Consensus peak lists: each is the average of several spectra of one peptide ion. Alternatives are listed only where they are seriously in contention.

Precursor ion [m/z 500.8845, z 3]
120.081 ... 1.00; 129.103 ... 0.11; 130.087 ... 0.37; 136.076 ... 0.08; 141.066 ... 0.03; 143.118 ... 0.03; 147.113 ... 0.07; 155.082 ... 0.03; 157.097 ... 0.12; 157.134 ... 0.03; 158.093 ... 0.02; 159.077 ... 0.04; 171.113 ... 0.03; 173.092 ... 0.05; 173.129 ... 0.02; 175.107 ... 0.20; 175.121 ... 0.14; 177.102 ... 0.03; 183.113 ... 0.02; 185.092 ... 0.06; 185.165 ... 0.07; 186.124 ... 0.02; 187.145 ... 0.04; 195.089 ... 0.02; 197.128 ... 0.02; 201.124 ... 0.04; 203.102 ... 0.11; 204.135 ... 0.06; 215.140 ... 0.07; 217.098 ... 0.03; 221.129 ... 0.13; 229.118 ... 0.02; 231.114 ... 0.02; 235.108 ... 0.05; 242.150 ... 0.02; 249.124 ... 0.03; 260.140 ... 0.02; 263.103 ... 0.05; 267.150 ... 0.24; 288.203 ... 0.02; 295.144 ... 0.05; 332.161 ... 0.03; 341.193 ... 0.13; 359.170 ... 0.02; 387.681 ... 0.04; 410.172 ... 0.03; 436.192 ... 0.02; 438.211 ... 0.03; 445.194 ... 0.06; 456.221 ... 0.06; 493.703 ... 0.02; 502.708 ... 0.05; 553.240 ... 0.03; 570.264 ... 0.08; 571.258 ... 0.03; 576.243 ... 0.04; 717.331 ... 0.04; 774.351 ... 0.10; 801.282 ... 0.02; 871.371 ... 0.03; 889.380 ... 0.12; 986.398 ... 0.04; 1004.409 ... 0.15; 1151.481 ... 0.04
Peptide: TTFFDN(deam)GFNDHGK
P(correct): 99%
Molecular formula: C67H89N17O23
Theoretical neutral mass: 1499.6317 Da
Intensity explained: 78%
Bond coverage: 11 of 12
Species: Escherichia coli
Order taken from the database: none
Labelled peaks: {"147.11": "y1", "204.14": "y2", "341.19": "y3", "456.22": "y4", "570.26": "y5", "717.33": "y6", "359.17": "y6^2+", "774.35": "y7", "387.68": "y7^2+", "889.38": "y8", "445.19": "y8^2+", "1004.41": "y9", "502.71": "y9^2+", "1151.48": "y10", "576.24": "y10^2+", "203.10": "b2", "129.10": "y1-H2O", "130.09": "y1-NH3", "186.12": "y2-H2O", "438.21": "y4-H2O", "553.24": "y5-NH3", "871.37": "y8-H2O", "436.19": "y8-H2O^2+", "986.40": "y9-H2O", "493.70": "y9-H2O^2+", "185.09": "b2-H2O", "332.16": "b3-H2O", "175.11": "a2", "195.09": "int HG", "221.13": "int TF-CO", "231.11": "int TF-H2O", "235.11": "int FD-CO", "249.12": "int TF", "263.10": "int FD", "267.15": "int FF-CO", "295.14": "int FF", "410.17": "int FFD", "120.08": "F immonium", "571.26": "y5 isotope"}

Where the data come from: Sample organism: Escherichia coli. The peptide ions were fragmented by HCD.